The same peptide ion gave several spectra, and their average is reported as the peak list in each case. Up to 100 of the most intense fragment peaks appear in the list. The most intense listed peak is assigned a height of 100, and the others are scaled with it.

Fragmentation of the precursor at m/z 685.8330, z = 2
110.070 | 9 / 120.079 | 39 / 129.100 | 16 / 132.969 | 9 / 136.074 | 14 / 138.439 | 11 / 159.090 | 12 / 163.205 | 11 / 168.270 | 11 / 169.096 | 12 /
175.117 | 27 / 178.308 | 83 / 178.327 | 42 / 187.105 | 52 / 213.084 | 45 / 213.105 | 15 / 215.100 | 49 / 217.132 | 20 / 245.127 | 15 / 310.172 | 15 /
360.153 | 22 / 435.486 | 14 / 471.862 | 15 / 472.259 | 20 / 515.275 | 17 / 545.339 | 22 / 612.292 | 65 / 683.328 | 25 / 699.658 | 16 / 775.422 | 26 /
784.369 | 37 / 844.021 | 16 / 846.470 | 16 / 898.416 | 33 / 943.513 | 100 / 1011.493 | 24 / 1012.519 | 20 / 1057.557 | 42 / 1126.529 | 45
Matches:
#1 FPDLNTGNTTYK | 99%
PTMs: none
Formula: C61H91N15O21
Calculated mass: 1369.6514 Da
Species: Escherichia coli
Peak annotations: y2 310.172; y6 683.328; y7 784.369; y8 898.416; y9 1011.493; y10 1126.529; y11++ 612.292; b2 245.127; b3 360.153; y1-H2O 129.100; a2 217.132; immonium F 120.079; immonium Y 136.074

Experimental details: The sample derives from Escherichia coli. The fragmentation method was HCD.